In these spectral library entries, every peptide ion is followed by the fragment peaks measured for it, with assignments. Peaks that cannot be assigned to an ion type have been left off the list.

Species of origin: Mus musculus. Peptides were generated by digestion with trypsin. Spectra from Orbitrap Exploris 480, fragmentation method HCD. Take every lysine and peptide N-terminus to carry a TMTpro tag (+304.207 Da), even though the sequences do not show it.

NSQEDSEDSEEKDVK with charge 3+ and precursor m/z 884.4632
305.217 45 cleaved tag
391.266 12 a1
419.261 39 b1
451.324 77 y1
506.294 19 b2
549.367 10 y4(2+)
550.393 100 y2
606.358 10 a3
634.353 31 b3
665.421 40 y3
721.928 27 y7(2+)
722.428 36 y7(2+) 13C
763.397 28 b4
878.425 84 b5
887.480 11 y10(2+)
1051.499 18 b13(2+)
1094.503 20 b7
1095.507 21 b7 13C
1209.531 48 b8
1442.848 11 y7
Confidence: confident, 99%

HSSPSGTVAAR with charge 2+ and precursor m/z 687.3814
158.094 19 y1-17
175.121 100 y1
246.159 8 y2
305.217 24 cleaved tag
399.239 20 y4-17
414.282 18 a1
442.278 27 b1
470.749 10 b7-18(2+)
529.310 10 b2
574.335 8 y6
616.341 9 b3
643.358 9 y7-18
758.422 21 y8
845.452 12 y9
932.487 30 y10
Confidence: confident, 99%

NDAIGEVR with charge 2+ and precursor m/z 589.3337
157.110 4 y1-18
158.094 14 y1-17
171.114 4 int IG
175.120 72 y1
187.073 13 int DA
257.163 17 y2-17
268.132 3 int GEV-18
274.190 80 y2
286.142 8 int GEV
305.217 6 cleaved tag
371.197 3 int AIGE
419.262 3 b1
443.229 7 y4-17
460.256 10 y4
534.289 32 b2
556.313 3 y5-17
573.340 6 y5
580.823 3 prec-17(2+)
605.327 36 b3
627.352 4 y6-17
644.378 100 y6
690.416 5 a4
718.413 16 b4
742.381 4 y7-17
759.405 8 y7
775.435 23 b5
876.485 9 a6
904.478 37 b6
Confidence: confident, 99%